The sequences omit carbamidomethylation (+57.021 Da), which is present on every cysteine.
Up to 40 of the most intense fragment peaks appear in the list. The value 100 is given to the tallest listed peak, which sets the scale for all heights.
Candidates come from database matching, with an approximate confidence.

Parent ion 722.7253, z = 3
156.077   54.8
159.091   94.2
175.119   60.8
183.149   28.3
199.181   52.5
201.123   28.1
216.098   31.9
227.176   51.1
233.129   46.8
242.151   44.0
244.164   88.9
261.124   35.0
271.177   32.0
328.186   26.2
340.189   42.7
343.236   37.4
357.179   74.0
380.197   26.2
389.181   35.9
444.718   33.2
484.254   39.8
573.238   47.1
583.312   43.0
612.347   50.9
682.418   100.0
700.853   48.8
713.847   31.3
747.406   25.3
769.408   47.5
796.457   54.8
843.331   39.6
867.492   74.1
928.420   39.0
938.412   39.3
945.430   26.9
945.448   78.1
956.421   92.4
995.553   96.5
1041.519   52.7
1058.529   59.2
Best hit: VK(carb)NQVM(ox)EGLLQANPIEVPK
ID confidence: 55%
Not ruled out: (carb)-VKNQVM(ox)EGLLQANPIEVPK, probability 30%
The fragments leave the site open.
Protein match: Trigger factor (tig, Q9I2U2) | Residues: 286-304 | Protein's organism: Pseudomonas aeruginosa | Neutral mass: 2165.154 Da
Peaks accounted for (top candidate):
156.077   54.8 "unassigned"
159.091   94.2 "unassigned"
175.119   60.8 "unassigned"
183.149   28.3 "unassigned"
199.181   52.5 "internal-LL-CO"
201.123   28.1 "unassigned"
216.098   31.9 "unassigned"
227.176   51.1 "internal-LL"
233.129   46.8 "unassigned"
242.151   44.0 "internal-LQ"
244.164   88.9 "y2+"
261.124   35.0 "unassigned"
271.177   32.0 "b2+"
328.186   26.2 "unassigned"
340.189   42.7 "internal-PIE"
343.236   37.4 "y3+"
357.179   74.0 "unassigned"
380.197   26.2 "b6++"
389.181   35.9 "unassigned"
444.718   33.2 "b7++"
484.254   39.8 "unassigned"
573.238   47.1 "unassigned"
583.312   43.0 "unassigned"
612.347   50.9 "b5+"
682.418   100.0 "y6+"
700.853   48.8 "unassigned"
713.847   31.3 "unassigned"
747.406   25.3 "unassigned"
769.408   47.5 "y14-NH3++"
796.457   54.8 "y7+"
843.331   39.6 "unassigned"
867.492   74.1 "y8+"
928.420   39.0 "b8-NH3+"
938.412   39.3 "unassigned"
945.430   26.9 "unassigned"
945.448   78.1 "b8+"
956.421   92.4 "unassigned"
995.553   96.5 "y9+"
1041.519   52.7 "b9-NH3+"
1058.529   59.2 "b9+"

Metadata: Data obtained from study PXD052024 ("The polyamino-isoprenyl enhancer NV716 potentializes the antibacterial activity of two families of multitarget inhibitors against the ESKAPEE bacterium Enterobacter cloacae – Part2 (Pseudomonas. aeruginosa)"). The biological source of the sample is Pseudomonas aeruginosa BWHPSA046. Recorded for this sample: strain: PAO1; material: total cell lysate; extract: streptavidin enrichment of desthiobiotin-clicked proteins. The protease here was trypsin. Measurements were performed with Q Exactive Plus as the instrument. Fragment peaks have been charge-reduced to 1+ wherever their charge could be determined.